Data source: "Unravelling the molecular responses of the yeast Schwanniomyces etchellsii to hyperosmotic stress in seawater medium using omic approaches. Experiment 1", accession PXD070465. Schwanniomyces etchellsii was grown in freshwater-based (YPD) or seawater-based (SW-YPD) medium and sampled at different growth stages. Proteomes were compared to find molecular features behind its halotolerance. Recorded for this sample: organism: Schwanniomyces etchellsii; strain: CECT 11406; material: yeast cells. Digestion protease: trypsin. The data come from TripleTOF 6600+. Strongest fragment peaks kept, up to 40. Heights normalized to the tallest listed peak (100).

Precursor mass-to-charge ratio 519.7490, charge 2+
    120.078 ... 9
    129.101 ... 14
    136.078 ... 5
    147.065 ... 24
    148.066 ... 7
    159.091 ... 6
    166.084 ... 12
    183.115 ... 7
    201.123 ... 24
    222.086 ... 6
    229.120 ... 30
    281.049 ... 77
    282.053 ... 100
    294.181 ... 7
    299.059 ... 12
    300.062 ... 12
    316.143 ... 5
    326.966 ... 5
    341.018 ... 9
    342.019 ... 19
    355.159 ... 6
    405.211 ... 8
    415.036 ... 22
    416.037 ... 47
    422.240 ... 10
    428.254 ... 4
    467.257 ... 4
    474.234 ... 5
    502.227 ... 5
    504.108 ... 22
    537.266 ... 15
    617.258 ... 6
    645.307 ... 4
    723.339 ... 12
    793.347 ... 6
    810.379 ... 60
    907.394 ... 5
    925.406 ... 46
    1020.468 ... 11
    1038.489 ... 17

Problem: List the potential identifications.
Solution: LDSWDQKF
Chance of being right: 0.99

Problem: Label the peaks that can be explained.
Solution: 120.078 [imm F], 159.091 [imm W], 166.084 [y1], 201.123 [a2], 229.120 [b2], 294.181 [y2], 405.211 [y3-NH3], 422.240 [y3], 474.234 [a4], 502.227 [b4], 537.266 [y4], 617.258 [b5], 723.339 [y5], 793.347 [y6-NH3], 810.379 [y6], 907.394 [y7-H2O], 925.406 [y7], 1038.489 [prec]

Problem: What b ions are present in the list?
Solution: b2, b4 and b5.

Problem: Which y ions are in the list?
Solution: y1, y2, y3, y4, y5, y6 and y7.